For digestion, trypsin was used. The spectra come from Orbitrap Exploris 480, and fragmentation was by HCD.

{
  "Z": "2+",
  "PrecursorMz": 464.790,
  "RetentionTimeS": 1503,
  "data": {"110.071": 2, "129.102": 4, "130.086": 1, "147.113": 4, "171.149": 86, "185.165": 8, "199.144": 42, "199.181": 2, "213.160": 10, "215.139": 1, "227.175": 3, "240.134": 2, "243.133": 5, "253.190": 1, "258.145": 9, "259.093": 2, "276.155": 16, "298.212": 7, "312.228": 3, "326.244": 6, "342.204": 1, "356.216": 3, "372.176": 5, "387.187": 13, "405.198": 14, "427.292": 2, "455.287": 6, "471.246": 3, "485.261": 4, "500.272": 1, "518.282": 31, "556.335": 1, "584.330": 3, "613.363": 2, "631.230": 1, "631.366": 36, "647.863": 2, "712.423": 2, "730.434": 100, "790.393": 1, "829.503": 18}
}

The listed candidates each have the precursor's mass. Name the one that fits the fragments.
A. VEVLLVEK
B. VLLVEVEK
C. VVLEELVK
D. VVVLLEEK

Selected: D, VVVLLEEK. The b and y ions that match come to 3 for A, 5 for B, 5 for C and 9 for D.

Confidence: very high, 99%
Peak assignments:
| m/z | ion |
|---|---|
| 147.113 | y1 |
| 276.155 | y2 |
| 405.198 | y3 |
| 518.282 | y4 |
| 631.366 | y5 |
| 730.434 | y6 |
| 829.503 | y7 |
| 199.144 | b2 |
| 298.212 | b3 |
| 129.102 | y1-H2O |
| 130.086 | y1-NH3 |
| 258.145 | y2-H2O |
| 387.187 | y3-H2O |
| 500.272 | y4-H2O |
| 712.423 | y6-H2O |
| 171.149 | a2 |
| 185.165 | internal-VL-CO |
| 199.181 | internal-LL-CO |
| 213.160 | internal-VL |
| 215.139 | internal-LE-CO |
| 227.175 | internal-LL |
| 243.133 | internal-LE |
| 259.093 | internal-EE |
| 312.228 | internal-VVL |
| 326.244 | internal-VLL |
| 356.216 | internal-LLE |
| 372.176 | internal-LEE |
| 455.287 | internal-VLLE |
| 485.261 | internal-LLEE |